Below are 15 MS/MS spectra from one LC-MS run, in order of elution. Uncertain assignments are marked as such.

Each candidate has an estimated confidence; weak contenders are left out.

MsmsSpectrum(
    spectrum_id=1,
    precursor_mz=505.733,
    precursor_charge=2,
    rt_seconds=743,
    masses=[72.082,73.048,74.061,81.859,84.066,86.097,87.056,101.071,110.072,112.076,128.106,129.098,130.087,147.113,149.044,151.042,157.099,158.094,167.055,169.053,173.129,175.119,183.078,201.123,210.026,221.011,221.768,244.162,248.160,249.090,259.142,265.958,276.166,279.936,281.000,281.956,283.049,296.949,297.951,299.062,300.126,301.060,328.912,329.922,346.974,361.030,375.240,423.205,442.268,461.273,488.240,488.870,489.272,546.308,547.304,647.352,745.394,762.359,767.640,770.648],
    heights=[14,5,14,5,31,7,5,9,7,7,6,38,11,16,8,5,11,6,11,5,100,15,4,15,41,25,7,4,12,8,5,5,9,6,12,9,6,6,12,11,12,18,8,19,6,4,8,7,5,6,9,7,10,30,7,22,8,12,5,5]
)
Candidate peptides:
1) M[+15.9949]TDTGNVTR (almost certain, 99%)
Fragment matches: imm(V) = 72.082, imm(T) = 74.061, imm(N) = 87.056, y1-NH3 = 158.094, y1 = 175.119, b2 = 249.090, y2-NH3 = 259.142, y2 = 276.166, y3 = 375.240, y8-H2O^2 = 423.205, y4 = 489.272, y5 = 546.308, y6 = 647.352, y7 = 762.359

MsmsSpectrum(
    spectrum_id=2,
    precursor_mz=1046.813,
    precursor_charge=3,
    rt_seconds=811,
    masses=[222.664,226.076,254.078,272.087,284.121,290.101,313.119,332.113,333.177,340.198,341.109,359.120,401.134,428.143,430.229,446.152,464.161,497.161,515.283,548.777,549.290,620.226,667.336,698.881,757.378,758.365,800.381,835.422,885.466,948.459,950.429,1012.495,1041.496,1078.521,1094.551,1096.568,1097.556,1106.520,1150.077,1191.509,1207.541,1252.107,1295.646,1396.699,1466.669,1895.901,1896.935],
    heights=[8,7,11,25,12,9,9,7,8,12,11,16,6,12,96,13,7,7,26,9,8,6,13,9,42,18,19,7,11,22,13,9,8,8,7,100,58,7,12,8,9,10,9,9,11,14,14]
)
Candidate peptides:
1) DSSSSSSSDSSTKPEASDTAKPNKPTEPGEK (highly likely, 90%)
Fragment matches: b3-H2O = 272.087, int. EPG = 284.121, b3 = 290.101, y3 = 333.177, int. KPN = 340.198, b4-H2O = 359.120, y4 = 430.229, b5-H2O = 446.152, b5 = 464.161, y10^2 = 548.777, b7-H2O = 620.226, int. PNKPTE = 667.336, y13^2 = 698.881, y7 = 757.378, y16^2 = 835.422, y8 = 885.466, y18^2 = 948.459, y10 = 1096.568, y21-H2O^2 = 1097.556, y22^2 = 1150.077, b24^2 = 1191.509, y18 = 1895.901

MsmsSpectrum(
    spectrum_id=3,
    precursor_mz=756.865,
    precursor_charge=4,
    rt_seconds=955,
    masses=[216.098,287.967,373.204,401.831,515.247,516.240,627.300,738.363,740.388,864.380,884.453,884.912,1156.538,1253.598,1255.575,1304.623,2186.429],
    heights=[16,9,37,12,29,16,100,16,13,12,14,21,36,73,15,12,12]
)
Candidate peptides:
1) IANENTGEVSNKPSDSKPPVEESNQPEK (about even, 60%)
Fragment matches: int. NT = 216.098, y3 = 373.204, int. PSDSK = 515.247, y11^2 = 627.300, y10 = 1156.538, y11 = 1253.598

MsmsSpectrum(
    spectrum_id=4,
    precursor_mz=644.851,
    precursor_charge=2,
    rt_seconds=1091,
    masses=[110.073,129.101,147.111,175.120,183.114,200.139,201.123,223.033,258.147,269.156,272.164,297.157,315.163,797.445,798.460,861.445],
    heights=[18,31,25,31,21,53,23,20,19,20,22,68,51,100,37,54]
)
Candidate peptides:
1) VTNIPM[+15.9949]AQVATK (highly likely, 90%)
Fragment matches: y1-H2O = 129.101, y1 = 147.111, b2-H2O = 183.114, b2 = 201.123, b3-H2O = 297.157, b3 = 315.163, y8 = 861.445

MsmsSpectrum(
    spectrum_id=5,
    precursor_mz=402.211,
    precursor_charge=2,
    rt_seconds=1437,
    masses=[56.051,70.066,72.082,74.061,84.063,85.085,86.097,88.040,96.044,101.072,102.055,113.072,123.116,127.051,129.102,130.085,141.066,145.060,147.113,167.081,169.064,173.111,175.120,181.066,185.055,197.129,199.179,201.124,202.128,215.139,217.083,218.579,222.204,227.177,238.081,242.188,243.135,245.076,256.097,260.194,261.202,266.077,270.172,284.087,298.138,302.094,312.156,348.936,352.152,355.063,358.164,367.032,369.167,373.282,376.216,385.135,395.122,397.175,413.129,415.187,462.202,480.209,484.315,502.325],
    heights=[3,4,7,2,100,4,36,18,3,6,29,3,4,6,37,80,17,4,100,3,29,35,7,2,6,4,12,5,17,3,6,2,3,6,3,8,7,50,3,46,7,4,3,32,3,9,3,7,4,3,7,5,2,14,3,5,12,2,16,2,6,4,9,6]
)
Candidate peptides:
1) EGDELIK (highly likely, 85%)
Fragment matches: imm(L/I) = 86.097, imm(D) = 88.040, a1 = 102.055, y1-H2O = 129.102, y1-NH3 = 130.085, y1 = 147.113, int. LI-CO = 199.179, int. EL-CO = 215.139, int. DE-CO = 217.083, int. LI = 227.177, y2-H2O = 242.188, int. EL = 243.135, int. DE = 245.076, y2 = 260.194, b3-H2O = 284.087, b3 = 302.094, y3 = 373.282, b4-H2O = 413.129, y4-H2O = 484.315, y4 = 502.325

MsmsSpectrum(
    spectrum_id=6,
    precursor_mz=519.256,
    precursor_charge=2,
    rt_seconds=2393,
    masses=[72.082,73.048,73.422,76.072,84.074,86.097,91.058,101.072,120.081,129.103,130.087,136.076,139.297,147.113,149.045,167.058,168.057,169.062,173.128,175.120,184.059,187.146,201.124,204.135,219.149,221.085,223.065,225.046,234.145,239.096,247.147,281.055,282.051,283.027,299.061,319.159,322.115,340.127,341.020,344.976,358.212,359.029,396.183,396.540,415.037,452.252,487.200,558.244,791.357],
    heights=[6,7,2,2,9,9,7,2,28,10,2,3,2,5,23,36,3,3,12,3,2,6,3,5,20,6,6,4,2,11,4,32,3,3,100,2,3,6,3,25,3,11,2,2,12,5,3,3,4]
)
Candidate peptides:
1) FVDSHFASK (highly likely, 95%)
Fragment matches: imm(V) = 72.082, imm(F) = 120.081, y1-H2O = 129.103, y1-NH3 = 130.087, y1 = 147.113, a2 = 219.149, y2 = 234.145, b2 = 247.147, y7^2 = 396.183, y4 = 452.252, y7 = 791.357

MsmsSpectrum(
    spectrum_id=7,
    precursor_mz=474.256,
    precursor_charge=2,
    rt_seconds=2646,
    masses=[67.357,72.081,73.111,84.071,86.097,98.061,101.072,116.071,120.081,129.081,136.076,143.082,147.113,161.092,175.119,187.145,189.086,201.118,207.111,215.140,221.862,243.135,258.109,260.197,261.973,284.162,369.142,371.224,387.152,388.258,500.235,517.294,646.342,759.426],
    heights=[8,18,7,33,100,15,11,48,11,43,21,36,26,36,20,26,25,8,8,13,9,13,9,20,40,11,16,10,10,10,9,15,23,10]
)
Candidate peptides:
1) STIEEQLK (almost certain, 99%)
Fragment matches: imm(L/I) = 86.097, imm(Q) = 101.072, y1 = 147.113, a2 = 161.092, b2 = 189.086, y2 = 260.197, b3-H2O = 284.162, int. EEQ-H2O = 369.142, y3-NH3 = 371.224, int. EEQ = 387.152, y3 = 388.258, int. IEEQ = 500.235, y4 = 517.294, y5 = 646.342, y6 = 759.426

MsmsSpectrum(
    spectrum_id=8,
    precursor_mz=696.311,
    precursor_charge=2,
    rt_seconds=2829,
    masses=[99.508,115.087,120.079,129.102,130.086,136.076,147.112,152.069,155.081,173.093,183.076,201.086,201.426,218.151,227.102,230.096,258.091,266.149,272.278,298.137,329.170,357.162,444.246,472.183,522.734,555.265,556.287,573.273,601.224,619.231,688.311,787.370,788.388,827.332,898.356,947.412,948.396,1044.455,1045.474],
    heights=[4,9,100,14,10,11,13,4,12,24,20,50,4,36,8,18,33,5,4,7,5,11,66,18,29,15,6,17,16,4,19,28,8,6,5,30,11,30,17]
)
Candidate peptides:
1) EAFPC[+57.0215]VDEPEAK (almost certain, 99%)
Fragment matches: imm(F) = 120.079, y1-H2O = 129.102, y1-NH3 = 130.086, y1 = 147.112, a2 = 173.093, b2-H2O = 183.076, b2 = 201.086, y2 = 218.151, int. EP = 227.102, int. PC[+57.0215]-CO = 230.096, int. PC[+57.0215] = 258.091, int. PEA = 298.137, y4 = 444.246, int. PC[+57.0215]VD = 472.183, y9^2 = 522.734, int. PC[+57.0215]VDE = 601.224, y6 = 688.311, y7 = 787.370, y8 = 947.412, y9 = 1044.455

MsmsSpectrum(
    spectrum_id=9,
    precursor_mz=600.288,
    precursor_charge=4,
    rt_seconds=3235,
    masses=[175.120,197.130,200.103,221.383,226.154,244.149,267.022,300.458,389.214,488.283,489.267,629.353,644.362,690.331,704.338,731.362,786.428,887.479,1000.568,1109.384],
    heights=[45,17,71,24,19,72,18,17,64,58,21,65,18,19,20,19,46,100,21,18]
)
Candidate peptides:
1) KSDTNTPNRYETIM[+15.9949]DQVVDR (highly likely, 90%)
Fragment matches: y1 = 175.120, y3 = 389.214, y4 = 488.283, b12^2 = 704.338, y6 = 731.362

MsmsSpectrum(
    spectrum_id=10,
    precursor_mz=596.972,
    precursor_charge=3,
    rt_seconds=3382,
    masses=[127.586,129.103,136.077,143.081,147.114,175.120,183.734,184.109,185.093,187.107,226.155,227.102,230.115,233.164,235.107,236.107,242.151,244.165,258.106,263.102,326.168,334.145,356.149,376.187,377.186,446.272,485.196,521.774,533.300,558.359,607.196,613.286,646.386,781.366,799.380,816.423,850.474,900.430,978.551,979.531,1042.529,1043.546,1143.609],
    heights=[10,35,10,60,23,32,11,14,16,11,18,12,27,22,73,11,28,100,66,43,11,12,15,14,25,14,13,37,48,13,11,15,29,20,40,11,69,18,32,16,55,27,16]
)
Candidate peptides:
1) AADFLQTPEEEKSVPK (highly likely, 90%)
Fragment matches: y1-H2O = 129.103, b2 = 143.081, y1 = 147.114, y2-H2O = 226.155, a3 = 230.115, y2 = 244.165, b3 = 258.106, int. DFL = 376.187, y9^2 = 521.774, y5 = 558.359, y9 = 1042.529, y10 = 1143.609

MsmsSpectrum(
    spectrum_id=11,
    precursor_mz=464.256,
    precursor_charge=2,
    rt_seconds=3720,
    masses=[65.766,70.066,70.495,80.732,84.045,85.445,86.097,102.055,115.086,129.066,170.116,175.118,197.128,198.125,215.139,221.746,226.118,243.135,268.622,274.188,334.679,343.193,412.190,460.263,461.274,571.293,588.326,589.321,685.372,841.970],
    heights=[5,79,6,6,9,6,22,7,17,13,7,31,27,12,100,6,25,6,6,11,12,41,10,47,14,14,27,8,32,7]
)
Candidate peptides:
1) ELPQWVR (almost certain, 99%)
Fragment matches: imm(P) = 70.066, imm(E-H2O) = 84.045, imm(L/I) = 86.097, a1 = 102.055, y1 = 175.118, int. PQ-CO = 198.125, a2 = 215.139, int. PQ = 226.118, b2 = 243.135, y2 = 274.188, y5-NH3^2 = 334.679, y5^2 = 343.193, y3 = 460.263, y4-NH3 = 571.293, y4 = 588.326, y5 = 685.372

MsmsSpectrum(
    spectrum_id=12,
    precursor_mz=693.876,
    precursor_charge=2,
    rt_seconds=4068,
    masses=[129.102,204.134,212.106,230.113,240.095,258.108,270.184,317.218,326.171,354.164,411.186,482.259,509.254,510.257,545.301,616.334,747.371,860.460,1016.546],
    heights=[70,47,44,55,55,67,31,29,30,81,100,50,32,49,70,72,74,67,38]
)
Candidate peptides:
1) QELGVLMAGGNLGK (almost certain, 99%)
Fragment matches: y1-H2O = 129.102, y2 = 204.134, a2 = 230.113, b2-H2O = 240.095, b2 = 258.108, y3 = 317.218, b3-NH3 = 354.164, b4-NH3 = 411.186, b5-NH3 = 510.257, y6 = 545.301, y7 = 616.334, y8 = 747.371, y9 = 860.460, y11 = 1016.546

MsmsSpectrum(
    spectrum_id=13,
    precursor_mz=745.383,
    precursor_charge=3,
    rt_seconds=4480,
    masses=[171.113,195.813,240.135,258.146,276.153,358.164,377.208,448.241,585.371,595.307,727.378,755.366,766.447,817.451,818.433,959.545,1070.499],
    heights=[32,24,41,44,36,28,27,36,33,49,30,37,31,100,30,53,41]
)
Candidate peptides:
1) KEEVDLRNEVDQAIFATEK (highly likely, 90%)
Fragment matches: b2-H2O = 240.135, b2 = 258.146, y2 = 276.153, int. EEV = 358.164, y3 = 377.208, y4 = 448.241, y5 = 595.307, b13-NH3^2 = 755.366

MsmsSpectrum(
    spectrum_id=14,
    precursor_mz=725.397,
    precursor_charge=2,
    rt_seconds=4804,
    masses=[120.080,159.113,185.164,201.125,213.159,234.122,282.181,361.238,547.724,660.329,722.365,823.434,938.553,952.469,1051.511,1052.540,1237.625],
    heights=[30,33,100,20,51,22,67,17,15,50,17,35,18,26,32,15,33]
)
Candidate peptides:
1) VLSVVETMETTLK (highly likely, 90%)
Fragment matches: a2 = 185.164, b2 = 213.159, b3-H2O = 282.181, y3 = 361.238, y6 = 722.365, y7 = 823.434, y8 = 952.469, y9 = 1051.511, y11 = 1237.625

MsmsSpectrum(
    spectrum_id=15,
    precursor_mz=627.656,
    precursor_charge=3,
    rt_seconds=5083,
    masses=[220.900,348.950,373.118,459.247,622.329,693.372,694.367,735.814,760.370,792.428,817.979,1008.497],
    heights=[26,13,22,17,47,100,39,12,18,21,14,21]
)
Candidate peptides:
1) QNM[+15.9949]ISGILDTVAYNVAR (highly likely, 90%)
Fragment matches: b3-NH3 = 373.118, y5 = 622.329, y6 = 693.372, b7 = 760.370, y7 = 792.428, y9 = 1008.497

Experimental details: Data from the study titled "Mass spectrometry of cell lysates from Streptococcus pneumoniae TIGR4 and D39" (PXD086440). Species listed for the study: Streptococcus pneumoniae TIGR4 and Streptococcus pneumoniae D39. Sample details: strain: TIGR4; genotype: wild type; material: cell lysate; extract: size-exclusion fractions 4-5, >10 kDa, SDS-PAGE band. The proteins were cleaved with trypsin. Acquired on Q Exactive HF.